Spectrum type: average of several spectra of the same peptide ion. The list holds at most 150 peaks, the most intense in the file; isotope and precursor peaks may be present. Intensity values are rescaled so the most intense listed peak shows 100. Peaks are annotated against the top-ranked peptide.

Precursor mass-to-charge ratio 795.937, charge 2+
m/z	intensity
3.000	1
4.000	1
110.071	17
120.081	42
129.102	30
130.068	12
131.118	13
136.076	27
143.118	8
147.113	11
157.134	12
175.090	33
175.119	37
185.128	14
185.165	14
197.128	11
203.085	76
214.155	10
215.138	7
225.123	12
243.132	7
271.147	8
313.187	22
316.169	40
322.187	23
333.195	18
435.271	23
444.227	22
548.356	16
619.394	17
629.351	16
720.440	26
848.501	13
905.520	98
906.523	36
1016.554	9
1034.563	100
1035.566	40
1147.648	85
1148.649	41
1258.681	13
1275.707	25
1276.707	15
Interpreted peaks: 175.12 (y1 +R), 322.19 (y2 +F), 435.27 (y3 +L), 548.36 (y4 +L), 619.39 (y5 +A), 720.44 (y6 +T), 848.50 (y7 +Q), 905.52 (y8 +G), 1034.56 (y9 +E), 1147.65 (y10 +L), 1275.71 (y11 +Q), 203.09 (b2 +MA), 316.17 (b3 +L), 444.23 (b4 +Q), 1016.55 (y9-H2O), 1258.68 (y11-NH3), 629.35 (y11-H2O^2), 175.09 (a2), 157.13 (int AL-CO), 185.13 (int AL), 215.14 (int LE-CO), 225.12 (int LE-H2O), 243.13 (int LE), 313.19 (int ALQ), 120.08 (Imm-F), 906.52 (y8 M+1), 1035.57 (y9 M+1), 1148.65 (y10 M+1), 1276.71 (y11 M+1)
Hits:
1) MALQLEGQTALLFR: almost certain
Matched intensity: 84%
Backbone bonds with an ion: 12 of 13
Species: Escherichia coli

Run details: Species of origin: Escherichia coli. Fragmentation: HCD.